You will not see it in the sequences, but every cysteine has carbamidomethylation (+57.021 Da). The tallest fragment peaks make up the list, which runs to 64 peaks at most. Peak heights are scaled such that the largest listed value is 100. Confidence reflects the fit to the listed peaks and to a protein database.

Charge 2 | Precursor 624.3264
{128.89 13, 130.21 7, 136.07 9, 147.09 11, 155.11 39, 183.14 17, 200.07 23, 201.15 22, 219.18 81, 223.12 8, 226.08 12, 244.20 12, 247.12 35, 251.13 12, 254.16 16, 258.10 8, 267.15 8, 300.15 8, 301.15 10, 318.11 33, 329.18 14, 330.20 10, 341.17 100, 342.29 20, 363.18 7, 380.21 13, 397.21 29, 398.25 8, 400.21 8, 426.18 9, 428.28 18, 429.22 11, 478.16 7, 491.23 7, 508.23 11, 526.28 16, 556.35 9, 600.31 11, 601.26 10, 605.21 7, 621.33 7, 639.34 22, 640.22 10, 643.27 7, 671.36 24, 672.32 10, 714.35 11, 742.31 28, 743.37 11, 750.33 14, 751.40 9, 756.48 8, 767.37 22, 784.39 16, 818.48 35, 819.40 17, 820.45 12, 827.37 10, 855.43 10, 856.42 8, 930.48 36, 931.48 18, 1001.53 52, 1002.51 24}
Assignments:
136.07: Imm-Y
147.09: y1
219.18: a2
247.12: b2
300.15: b3-18
318.11: b3
380.21: y3-17
397.21: y3
398.25: y3 isotope
508.23: y4-18
526.28: y4
621.33: y5-18
639.34: y5
640.22: y5 isotope
767.37: y6
930.48: y7
931.48: y7 isotope
1001.53: y8
1002.51: y8 isotope
Top candidate: M(ox)VAYQLEHIK
Confidence: 0.99
PTMs: oxidation on M1
Formula: C56H90N14O16S
Mass error: +0.2 ppm
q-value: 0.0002
Order not shown by the fragments: M1-V2, H8-I9

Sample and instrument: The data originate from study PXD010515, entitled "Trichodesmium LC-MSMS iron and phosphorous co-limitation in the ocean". Source species: Trichodesmium erythraeum IMS101. Conditions of this sample: strain: IMS101. The enzyme used for digestion was trypsin. The mass spectrometer used for acquisition was Orbitrap Fusion. Low-resolution MS/MS; allow 0.5 m/z on fragment masses.